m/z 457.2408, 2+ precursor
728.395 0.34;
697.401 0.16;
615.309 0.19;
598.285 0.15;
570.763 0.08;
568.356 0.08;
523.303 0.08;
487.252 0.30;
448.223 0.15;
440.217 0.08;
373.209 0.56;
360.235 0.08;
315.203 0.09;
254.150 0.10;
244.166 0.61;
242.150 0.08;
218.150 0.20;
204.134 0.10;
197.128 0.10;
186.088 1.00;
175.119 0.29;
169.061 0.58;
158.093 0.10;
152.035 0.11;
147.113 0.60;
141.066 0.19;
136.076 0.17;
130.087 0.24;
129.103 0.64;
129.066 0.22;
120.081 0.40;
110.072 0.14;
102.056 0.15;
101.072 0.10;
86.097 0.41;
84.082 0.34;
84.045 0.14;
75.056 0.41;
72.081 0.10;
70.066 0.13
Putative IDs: {"GQLQNPEK": "99%"}
Explained intensity: 61% | Backbone bonds with an ion: 5 of 7 | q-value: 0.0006 | Protein's organism: Ectocarpus siliculosus | Measured neutral mass: 912.467 Da | Order taken from the database: G1-Q2, P6-E7
Peak assignments: 186.09 b2; 129.10 y1-H2O; 147.11 y1; 169.06 b2-NH3; 373.21 y3; 86.10 imm. L/I; 84.08 imm. K-NH3; 728.40 y6; 487.25 y4; 130.09 y1-NH3; 615.31 y5; 102.06 imm. E; 598.29 y5-NH3; 84.05 imm. E-H2O; 70.07 imm. P; 101.07 imm. Q; 158.09 a2; 242.15 QL internal

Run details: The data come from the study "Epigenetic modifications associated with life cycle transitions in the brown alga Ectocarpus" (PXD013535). In terms of species, the sample is from Ectocarpus siliculosus. Conditions of this sample: strain: Ec32; material: histones from isolated nuclei; extract: acid-extracted histones, SDS-PAGE gel band, protease digest. Cleavage enzyme: trypsin. These are HCD spectra acquired on Q Exactive HF-X.